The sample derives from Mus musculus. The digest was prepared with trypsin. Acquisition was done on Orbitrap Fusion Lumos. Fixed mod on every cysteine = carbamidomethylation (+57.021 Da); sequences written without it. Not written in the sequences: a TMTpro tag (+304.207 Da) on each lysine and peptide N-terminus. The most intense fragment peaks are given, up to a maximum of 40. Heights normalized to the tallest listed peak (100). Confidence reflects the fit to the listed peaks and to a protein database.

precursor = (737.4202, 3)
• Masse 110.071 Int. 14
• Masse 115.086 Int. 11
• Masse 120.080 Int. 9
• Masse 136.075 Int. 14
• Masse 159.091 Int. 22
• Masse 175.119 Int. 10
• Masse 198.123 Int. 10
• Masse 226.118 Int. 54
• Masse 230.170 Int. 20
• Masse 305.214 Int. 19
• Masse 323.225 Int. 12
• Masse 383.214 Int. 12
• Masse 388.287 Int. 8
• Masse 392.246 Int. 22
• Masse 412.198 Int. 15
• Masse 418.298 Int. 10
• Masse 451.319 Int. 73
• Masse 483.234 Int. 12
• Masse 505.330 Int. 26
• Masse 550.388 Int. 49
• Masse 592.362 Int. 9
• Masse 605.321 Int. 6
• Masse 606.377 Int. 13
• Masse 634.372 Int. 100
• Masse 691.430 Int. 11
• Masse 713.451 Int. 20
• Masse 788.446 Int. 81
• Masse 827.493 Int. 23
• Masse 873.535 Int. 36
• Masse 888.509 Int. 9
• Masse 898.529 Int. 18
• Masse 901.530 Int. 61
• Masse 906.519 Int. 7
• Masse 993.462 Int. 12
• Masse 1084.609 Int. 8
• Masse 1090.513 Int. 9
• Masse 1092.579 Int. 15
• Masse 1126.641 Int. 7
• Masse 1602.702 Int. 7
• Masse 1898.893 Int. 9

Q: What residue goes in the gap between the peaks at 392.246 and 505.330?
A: The spacing comes out at 113.084. That corresponds to leucine or isoleucine (L/I), residue mass 113.084.

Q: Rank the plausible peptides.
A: SLEPGIPQWANYVK
Match probability: 0.99

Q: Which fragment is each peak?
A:
136.075  imm Y
159.091  imm W
198.123  PQ-CO internal
226.118  PQ internal
305.214  intact tag
392.246  b1
412.198  PQW internal
451.319  y1
483.234  PQWA internal
505.330  b2
550.388  y2
606.377  a3
634.372  b3
713.451  y3
788.446  b5
827.493  y4
873.535  a6
898.529  y5
901.530  b6
1084.609  y6
1126.641  b8

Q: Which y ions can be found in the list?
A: y1, y2, y3, y4, y5 and y6.

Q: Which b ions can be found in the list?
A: b1, b2, b3, b5, b6 and b8.

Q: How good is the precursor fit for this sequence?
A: Taking 737.4204 as the calculated m/z, the error equals -0.2 ppm.

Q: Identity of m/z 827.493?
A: Identity of m/z 827.493: y4 - the last 4 residues (NYVK), charge 1+.